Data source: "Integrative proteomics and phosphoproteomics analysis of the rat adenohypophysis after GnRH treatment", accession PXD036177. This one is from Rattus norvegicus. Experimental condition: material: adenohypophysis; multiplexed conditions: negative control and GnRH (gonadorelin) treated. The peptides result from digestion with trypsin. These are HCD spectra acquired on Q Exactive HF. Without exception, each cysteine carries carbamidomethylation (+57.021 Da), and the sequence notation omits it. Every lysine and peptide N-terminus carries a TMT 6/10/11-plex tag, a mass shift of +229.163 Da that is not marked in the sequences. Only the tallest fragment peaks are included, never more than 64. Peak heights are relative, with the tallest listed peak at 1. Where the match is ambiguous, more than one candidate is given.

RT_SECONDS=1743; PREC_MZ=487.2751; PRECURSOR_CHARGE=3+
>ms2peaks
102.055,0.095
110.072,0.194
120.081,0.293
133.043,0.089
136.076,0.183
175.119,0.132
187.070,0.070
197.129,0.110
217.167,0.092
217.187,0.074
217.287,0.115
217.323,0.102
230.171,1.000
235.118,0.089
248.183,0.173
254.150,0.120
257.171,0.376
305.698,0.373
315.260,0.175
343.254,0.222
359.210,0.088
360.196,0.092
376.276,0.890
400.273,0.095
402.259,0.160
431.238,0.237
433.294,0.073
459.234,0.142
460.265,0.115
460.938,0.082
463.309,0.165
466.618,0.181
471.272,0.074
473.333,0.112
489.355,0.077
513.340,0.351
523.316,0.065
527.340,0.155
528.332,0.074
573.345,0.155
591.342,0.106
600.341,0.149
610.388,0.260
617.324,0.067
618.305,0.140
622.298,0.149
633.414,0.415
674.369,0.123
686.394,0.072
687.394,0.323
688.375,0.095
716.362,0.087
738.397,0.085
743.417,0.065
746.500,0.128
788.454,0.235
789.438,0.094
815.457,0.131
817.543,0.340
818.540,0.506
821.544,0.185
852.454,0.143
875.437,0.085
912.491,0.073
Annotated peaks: y1 +R (175.12) | y4 +AGG (360.20) | y5 +A (431.24) | y8 +GSV (674.37) | b1 +E (359.21) | b2 +T (460.27) | b3 +L (573.35) | b4 +N (687.39) | b7-18 (912.49) | imm(E) (102.06) | tag ion (230.17)
Possible peptides: {"ETLNVGSVAAGGR": "90%"}
Modifications: only the fixed ones
Theoretical neutral mass: 1458.7993 Da
Precursor error: +2.8 ppm
Bond coverage: 8 of 12
Observed mass: 1458.803 Da
Residues the ladder does not order: G6-V8, A10-G12